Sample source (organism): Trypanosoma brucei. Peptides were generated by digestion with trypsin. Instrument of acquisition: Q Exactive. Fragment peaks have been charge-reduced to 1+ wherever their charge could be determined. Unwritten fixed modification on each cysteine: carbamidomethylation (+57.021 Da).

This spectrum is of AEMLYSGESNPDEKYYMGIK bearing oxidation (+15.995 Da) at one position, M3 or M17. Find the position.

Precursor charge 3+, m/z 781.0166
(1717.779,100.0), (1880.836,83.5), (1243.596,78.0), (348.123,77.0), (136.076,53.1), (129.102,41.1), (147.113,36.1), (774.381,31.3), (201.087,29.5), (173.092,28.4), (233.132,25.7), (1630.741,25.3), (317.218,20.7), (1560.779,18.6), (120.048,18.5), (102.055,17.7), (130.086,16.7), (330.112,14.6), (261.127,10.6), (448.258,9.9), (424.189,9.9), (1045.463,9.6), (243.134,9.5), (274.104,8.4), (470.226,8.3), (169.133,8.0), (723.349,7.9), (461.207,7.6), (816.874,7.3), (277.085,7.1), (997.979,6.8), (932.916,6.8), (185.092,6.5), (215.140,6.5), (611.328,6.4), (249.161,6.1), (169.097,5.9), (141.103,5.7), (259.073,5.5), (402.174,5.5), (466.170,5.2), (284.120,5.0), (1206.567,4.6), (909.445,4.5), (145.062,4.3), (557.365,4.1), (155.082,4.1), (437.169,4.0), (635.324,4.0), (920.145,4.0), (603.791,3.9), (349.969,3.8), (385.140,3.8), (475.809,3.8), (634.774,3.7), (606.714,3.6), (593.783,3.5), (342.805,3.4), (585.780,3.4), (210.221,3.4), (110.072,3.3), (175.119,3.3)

The modified residue is M3: AEM(ox)LYSGESNPDEKYYMGIK. The site that agrees with y10 at 1243.596, y15 at 1717.779 and y16 at 1880.836 is M3 and not M17.

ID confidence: 99%
Interpreted peaks: 1717.779 (y15), 1880.836 (y16), 1243.596 (y10), 348.123 (b3), 136.076 (immonium Y), 129.102 (y1-H2O), 147.113 (y1), 774.381 (y6), 201.087 (b2), 173.092 (a2), 233.132 (int M(ox)L-CO), 1630.741 (y14), 317.218 (y3), 102.055 (immonium E), 130.086 (y1-NH3), 330.112 (b3-H2O), 261.127 (int M(ox)L), 448.258 (y4), 424.189 (int M(ox)LY), 274.104 (int SGE), 470.226 (int PDEK), 461.207 (b4), 277.085 (int EM(ox)), 611.328 (y5), 259.073 (int EM(ox)-H2O), 145.062 (int SG), 437.169 (int YSGE)